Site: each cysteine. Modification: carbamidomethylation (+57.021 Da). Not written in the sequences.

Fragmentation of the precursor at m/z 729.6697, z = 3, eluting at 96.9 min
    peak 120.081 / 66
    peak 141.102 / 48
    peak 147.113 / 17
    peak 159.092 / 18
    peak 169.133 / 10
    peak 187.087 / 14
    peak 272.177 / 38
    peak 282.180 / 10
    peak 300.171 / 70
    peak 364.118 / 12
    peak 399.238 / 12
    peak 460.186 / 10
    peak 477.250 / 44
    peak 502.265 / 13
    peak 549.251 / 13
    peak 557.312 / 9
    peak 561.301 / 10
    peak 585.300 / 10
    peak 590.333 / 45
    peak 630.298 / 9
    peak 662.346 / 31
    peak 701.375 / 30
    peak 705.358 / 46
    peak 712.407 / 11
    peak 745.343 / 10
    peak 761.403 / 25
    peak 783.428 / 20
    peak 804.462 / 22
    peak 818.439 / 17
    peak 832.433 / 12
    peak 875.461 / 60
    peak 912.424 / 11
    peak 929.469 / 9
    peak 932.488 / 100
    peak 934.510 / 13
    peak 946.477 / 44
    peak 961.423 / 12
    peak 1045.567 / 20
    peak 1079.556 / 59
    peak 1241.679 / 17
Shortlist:
  LWVDACSEM[Oxidation]FGGLDICAVK	likely
  LWVDSCSEMFGGLDICAVK	long shot
More than one sequence is compatible with the scan.
Marked peaks for the leading candidate:
932.488	y9
300.171	b2
120.081	F immonium
875.461	y8
1079.556	y10
705.358	y6
590.333	y5
477.250	y4
272.177	a2
159.092	W immonium
147.113	y1
818.439	y7
399.238	b3
961.423	b8
364.118	int(SEM[Oxidation])
585.300	b5
460.186	int(DICA)
745.343	b6
557.312	a5
Another precursor seems to contribute: ASAFALQEQPVVNAVIDDATK/3 at m/z 729.71, with y5 549.251, b6 561.301, y7 761.403, y12 1241.679

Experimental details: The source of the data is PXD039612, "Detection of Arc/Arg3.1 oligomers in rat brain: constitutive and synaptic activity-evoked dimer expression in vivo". The sample analysed here came from Rattus norvegicus. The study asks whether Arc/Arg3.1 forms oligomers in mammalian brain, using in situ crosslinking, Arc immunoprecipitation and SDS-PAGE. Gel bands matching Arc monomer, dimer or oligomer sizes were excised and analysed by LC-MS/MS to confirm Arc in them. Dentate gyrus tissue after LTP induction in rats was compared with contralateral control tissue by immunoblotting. Proteolytic enzyme: trypsin. Instrument and fragmentation method: Orbitrap Exploris 480, HCD.